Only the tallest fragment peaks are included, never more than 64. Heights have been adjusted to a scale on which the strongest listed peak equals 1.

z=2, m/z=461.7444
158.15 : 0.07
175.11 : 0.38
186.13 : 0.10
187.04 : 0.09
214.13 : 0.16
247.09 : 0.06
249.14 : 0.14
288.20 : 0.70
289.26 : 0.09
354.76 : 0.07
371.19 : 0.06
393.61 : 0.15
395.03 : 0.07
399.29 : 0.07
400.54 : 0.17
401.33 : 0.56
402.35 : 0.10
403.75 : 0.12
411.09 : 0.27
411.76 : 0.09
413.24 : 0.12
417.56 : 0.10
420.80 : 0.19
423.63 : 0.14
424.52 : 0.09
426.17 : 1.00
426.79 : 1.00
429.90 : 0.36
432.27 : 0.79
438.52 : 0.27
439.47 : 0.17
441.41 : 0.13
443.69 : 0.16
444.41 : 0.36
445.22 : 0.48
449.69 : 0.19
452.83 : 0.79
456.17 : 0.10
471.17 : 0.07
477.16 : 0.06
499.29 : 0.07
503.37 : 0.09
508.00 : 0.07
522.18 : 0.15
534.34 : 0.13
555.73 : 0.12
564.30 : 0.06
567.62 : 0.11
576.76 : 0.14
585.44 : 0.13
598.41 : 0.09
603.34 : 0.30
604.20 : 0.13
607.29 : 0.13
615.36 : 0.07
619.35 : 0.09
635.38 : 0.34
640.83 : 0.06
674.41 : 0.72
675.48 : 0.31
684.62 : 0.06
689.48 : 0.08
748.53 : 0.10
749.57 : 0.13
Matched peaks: prec-H2O(2+) (452.83) | y(5) (674.41) | y(2) (288.20) | y(1) (175.11) | y(3) (444.41) | b(5) (635.38) | y(5) isotope (675.48) | b(2) (249.14) | b(6) (748.53) | y(1)-NH3 (158.15)
Proposed peptide: TM[Oxidation]TERLR (prob. 0.60)
Neutral mass: 921.474 Da

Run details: Species of origin: Canis lupus familiaris. Sample details: treatment: GST-galectin 8 pull-down; extract: apical biotinylation and two-step affinity purification. The proteins were cleaved with trypsin. The spectra come from LTQ Orbitrap Elite, and fragmentation was by CID. Fragment masses are of low resolution, good to about 0.5 m/z.